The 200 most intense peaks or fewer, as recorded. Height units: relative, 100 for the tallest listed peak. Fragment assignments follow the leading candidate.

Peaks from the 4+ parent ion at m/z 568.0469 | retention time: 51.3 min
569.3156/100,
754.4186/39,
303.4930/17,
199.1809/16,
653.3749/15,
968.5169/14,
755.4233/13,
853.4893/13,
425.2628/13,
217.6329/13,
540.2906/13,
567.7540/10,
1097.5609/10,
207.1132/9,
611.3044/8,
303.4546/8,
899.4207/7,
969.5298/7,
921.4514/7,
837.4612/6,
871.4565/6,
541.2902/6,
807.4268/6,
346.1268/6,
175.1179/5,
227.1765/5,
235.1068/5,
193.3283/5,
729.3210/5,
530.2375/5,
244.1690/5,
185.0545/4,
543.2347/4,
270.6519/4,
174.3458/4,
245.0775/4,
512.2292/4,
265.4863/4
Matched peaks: [(175.1179, "y1 +R"), (425.2628, "y3 +HI"), (540.2906, "y4 +D"), (270.6519, "y4++"), (653.3749, "y5 +L"), (754.4186, "y6 +T"), (853.4893, "y7 +V"), (968.5169, "y8 +D"), (1097.5609, "y9 +E"), (227.1765, "b2 +IL"), (837.4612, "b8"), (199.1809, "a2"), (207.1132, "int FS-CO"), (235.1068, "int FS"), (245.0775, "int ED"), (346.1268, "int TED"), (541.2902, "y4 13C"), (755.4233, "y6 13C")]
Matches: {"ILVM[+15.9949]HGGLFSTEDVTLDHIR": 0.99}
Modified residues: oxidation on M4
Chemical formula: C100H161N27O31S
Monoisotopic mass: 2268.1573 Da
Intensity explained: 46%
Bonds covered: 10 of 19
Neutral mass: 2268.158 Da
Residues whose order the peaks leave open: V3-L8, F9-T11, H18-I19

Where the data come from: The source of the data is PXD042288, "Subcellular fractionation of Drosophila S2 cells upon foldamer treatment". Sample: Drosophila melanogaster. Sample details: material: cultured cells; medium: Schneider's Drosophila medium; time: 48 h. Proteins were proteolysed with trypsin. Instrument = Q Exactive HF; fragmentation = HCD.